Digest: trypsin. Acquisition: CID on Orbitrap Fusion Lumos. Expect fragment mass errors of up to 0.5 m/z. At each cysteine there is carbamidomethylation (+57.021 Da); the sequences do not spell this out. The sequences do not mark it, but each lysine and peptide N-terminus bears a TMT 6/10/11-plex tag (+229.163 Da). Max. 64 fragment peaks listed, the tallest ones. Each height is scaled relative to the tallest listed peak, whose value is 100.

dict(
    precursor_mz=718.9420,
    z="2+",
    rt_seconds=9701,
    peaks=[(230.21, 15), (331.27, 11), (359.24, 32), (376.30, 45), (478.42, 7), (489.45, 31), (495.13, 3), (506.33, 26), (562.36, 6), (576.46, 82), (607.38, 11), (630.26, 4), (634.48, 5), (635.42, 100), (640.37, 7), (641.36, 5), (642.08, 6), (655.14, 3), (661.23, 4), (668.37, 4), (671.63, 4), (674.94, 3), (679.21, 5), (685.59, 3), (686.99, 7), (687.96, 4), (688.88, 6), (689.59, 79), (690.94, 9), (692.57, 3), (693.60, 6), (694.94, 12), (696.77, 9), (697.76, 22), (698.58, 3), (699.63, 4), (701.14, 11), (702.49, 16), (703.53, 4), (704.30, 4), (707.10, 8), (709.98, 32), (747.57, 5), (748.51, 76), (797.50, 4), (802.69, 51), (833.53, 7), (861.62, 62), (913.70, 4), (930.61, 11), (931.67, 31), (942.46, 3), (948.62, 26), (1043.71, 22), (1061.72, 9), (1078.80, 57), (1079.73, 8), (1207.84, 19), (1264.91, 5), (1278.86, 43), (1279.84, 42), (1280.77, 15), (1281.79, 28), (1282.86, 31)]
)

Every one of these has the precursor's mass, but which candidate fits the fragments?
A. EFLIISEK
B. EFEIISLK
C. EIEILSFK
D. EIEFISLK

(B)
Matches (b and y ions) = 6 for A, 14 for B, 4 for C and 10 for D.

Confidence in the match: 99%
What each peak is: 331.27 a1 | 359.24 b1 | 376.30 y1 | 478.42 a2 | 489.45 y2 | 506.33 b2 | 576.46 y3 | 607.38 a3 | 635.42 b3 | 671.63 y4-H2O | 689.59 y4 | 709.98 precursor-H2O^2 | 748.51 b4 | 802.69 y5 | 833.53 a5 | 861.62 b5 | 913.70 y6-H2O | 930.61 b6-H2O | 931.67 y6 | 948.62 b6 | 1043.71 b7-H2O | 1061.72 b7 | 1078.80 y7 | 1079.73 y7 isotope